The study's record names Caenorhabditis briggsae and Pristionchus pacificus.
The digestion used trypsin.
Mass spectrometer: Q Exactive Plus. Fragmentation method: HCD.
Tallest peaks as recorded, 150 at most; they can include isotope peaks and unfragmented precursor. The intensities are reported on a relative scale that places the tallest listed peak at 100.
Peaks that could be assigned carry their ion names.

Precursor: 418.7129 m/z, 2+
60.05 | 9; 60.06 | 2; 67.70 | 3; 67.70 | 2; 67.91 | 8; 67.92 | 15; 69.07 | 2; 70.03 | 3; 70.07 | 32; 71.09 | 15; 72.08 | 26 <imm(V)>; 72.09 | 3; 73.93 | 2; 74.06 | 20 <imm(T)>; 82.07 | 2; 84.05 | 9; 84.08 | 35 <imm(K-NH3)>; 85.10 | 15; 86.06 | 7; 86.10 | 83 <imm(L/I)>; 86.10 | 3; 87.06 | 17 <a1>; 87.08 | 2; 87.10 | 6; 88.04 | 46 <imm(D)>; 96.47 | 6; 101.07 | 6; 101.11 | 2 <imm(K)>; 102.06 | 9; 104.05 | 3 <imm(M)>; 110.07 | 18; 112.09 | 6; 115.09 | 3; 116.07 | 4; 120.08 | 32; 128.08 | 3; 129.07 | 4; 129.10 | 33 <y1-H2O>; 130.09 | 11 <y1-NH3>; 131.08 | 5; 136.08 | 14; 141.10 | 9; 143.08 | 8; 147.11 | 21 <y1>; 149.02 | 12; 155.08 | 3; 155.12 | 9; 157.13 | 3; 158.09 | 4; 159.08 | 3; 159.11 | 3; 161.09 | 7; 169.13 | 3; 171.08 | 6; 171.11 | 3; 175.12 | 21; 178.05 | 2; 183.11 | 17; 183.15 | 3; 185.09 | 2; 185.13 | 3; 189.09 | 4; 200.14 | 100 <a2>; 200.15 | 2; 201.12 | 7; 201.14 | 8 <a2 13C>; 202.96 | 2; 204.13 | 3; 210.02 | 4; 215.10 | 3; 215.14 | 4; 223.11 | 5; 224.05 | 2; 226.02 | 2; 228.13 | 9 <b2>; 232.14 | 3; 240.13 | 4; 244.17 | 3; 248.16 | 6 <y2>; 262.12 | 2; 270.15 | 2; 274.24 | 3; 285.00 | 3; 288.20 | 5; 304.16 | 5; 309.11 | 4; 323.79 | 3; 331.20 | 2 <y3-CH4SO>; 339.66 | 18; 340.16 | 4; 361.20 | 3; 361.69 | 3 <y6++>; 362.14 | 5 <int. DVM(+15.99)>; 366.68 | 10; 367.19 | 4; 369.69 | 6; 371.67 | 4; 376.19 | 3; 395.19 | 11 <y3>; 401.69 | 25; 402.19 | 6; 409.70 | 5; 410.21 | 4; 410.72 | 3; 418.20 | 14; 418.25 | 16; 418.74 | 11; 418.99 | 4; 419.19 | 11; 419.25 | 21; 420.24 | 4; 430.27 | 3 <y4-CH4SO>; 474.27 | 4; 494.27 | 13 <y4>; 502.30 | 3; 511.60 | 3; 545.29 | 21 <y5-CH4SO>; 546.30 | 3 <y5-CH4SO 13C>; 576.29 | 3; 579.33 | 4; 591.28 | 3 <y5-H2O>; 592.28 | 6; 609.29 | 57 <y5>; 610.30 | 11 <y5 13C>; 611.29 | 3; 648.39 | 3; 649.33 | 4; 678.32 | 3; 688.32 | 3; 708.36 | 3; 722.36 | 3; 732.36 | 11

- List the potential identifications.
  NIDVM(+15.99)TK
Confidence: 99%

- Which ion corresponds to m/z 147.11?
  The ion y1 accounts for m/z 147.11: the last residue (K), charge 1+.